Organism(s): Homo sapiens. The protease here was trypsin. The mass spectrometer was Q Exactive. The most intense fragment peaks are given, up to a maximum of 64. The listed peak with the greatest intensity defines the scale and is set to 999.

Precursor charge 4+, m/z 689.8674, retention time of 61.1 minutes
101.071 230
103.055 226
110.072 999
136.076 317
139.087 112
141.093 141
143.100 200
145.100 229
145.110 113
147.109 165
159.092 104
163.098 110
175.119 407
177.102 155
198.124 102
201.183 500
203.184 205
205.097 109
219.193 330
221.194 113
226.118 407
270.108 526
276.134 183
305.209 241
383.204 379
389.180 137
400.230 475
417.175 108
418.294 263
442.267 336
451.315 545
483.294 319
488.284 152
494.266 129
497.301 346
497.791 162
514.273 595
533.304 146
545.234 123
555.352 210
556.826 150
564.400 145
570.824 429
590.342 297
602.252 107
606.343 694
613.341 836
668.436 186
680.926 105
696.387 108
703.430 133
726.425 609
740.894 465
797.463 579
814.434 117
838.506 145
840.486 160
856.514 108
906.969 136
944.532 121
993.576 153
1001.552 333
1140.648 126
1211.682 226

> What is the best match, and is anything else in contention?
[iTRAQ8plex]-HLISTHFAPGDFQGFALVNPQR (99%)

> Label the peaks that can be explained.
imm(Q) 101.071 | imm(H) 110.072 | y1 175.119 | int GF-CO 177.102 | int PQ-CO 198.124 | int GF 205.097 | int PQ 226.118 | int PGD 270.108 | int FQ 276.134 | y3-NH3 383.204 | y3 400.230 | int PGDF 417.175 | b1 442.267 | b6-H2O(2+) 488.284 | b11(3+) 494.266 | y4 514.273 | int PGDFQ 545.234 | b2 555.352 | b7(2+) 570.824 | int PGDFQG 602.252 | b8(2+) 606.343 | y5 613.341 | b3 668.436 | y6 726.425 | b11(2+) 740.894 | y7 797.463 | b12(2+) 814.434 | b5-H2O 838.506 | b5 856.514 | b14(2+) 906.969 | y8 944.532 | b6 993.576 | y9 1001.552 | b7 1140.648 | b8 1211.682

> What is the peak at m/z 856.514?
Peak m/z 856.514 -> b5: the first 5 residues (HLIST), charge 1+.